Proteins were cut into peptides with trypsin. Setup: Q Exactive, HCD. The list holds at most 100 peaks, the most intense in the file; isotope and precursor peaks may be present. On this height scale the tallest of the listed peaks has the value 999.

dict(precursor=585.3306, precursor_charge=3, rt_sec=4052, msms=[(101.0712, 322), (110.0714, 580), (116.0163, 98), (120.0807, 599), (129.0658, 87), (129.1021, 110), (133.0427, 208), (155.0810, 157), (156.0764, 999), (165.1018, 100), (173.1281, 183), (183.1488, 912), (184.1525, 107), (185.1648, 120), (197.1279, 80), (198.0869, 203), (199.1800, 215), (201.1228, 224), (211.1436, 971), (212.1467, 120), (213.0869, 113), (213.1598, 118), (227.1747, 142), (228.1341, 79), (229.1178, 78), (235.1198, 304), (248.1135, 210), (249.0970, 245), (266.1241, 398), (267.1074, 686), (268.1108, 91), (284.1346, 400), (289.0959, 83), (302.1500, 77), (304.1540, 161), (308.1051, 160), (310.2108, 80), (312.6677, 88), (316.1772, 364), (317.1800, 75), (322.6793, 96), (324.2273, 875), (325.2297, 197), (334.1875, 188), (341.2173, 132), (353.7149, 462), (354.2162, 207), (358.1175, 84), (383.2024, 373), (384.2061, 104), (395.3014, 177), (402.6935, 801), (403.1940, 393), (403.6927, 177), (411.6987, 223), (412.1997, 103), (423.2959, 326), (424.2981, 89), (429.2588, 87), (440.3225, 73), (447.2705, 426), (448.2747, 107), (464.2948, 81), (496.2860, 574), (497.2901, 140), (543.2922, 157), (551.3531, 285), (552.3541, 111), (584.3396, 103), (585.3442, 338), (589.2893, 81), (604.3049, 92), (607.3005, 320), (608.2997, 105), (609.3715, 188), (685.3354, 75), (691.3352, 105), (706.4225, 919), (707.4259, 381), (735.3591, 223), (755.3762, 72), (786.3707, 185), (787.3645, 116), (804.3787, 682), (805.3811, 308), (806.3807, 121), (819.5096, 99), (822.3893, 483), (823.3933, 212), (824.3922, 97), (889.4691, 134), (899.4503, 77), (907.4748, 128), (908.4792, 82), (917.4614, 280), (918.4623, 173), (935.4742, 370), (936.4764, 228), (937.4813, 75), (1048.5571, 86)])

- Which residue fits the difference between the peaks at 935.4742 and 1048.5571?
  gap=113.0829; residue=leucine or isoleucine (L/I); residue mass=113.0841

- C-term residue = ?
  The residue is histidine (H).

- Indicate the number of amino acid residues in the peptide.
  A total of 15 residues.

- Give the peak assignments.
    156.0764 y1 +H
  284.1346 y2 +Q
  383.2024 y3 +V
  496.2860 y4 +L
  609.3715 y5 +I
  706.4225 y6 +P
  353.7149 y6++
  819.5096 y7 +L
  235.1198 b2 +HP
  334.1875 b3 +V
  447.2705 b4 +L
  607.3005 b5 +C(+57.02)
  304.1540 b5++
  735.3591 b6 +Q
  822.3893 b7 +S
  411.6987 b7++
  935.4742 b8 +L
  1048.5571 b9 +L
  266.1241 y2-H2O
  267.1074 y2-NH3
  316.1772 b3-H2O
  429.2588 b4-H2O
  589.2893 b5-H2O
  804.3787 b7-H2O
  402.6935 b7-H2O++
  917.4614 b8-H2O
  907.4748 a8
  173.1281 int. SL-CO
  183.1488 int. LP-CO
  185.1648 int. VL-CO
  197.1279 int. PV
  199.1800 int. LL-CO
  201.1228 int. SL
  211.1436 int. LP
  213.1598 int. VL
  227.1747 int. LL
  228.1341 int. VQ
  289.0959 int. C(+57.02)Q
  310.2108 int. PVL
  324.2273 int. LLP
  341.2173 int. LVQ
  423.2959 int. PILV
  551.3531 int. PILVQ
  685.3354 int. PVLC(+57.02)QS
  101.0712 immonium Q
  110.0714 immonium H
  133.0427 immonium C(cam)
  184.1525 int. LP-CO M+1
  212.1467 int. LP M+1
  268.1108 y2-NH3 M+1
  317.1800 b3-H2O M+1
  325.2297 int. LLP M+1
  354.2162 y6++ M+1
  384.2061 y3 M+1
  403.1940 b7-H2O++ M+1
  403.6927 b7-H2O++ M+2
  412.1997 b7++ M+1
  424.2981 int. PILV M+1
  448.2747 b4 M+1
  497.2901 y4 M+1
  552.3541 int. PILVQ M+1
  608.2997 b5 M+1
  707.4259 y6 M+1
  805.3811 b7-H2O M+1
  806.3807 b7-H2O M+2
  823.3933 b7 M+1
  824.3922 b7 M+2
  908.4792 a8 M+1
  918.4623 b8-H2O M+1
  936.4764 b8 M+1
  937.4813 b8 M+2

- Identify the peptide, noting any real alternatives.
  HPVLC(+57.02)QSLLPILVQH
Certainty: firm, 99%

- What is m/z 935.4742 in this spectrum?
  The peak at m/z 935.4742 belongs to b8, i.e. the first 8 residues (HPVLCQSL), charge 1+.

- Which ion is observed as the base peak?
  The annotation at m/z 156.0764 is y1, which stands for the last residue (H), charge 1+.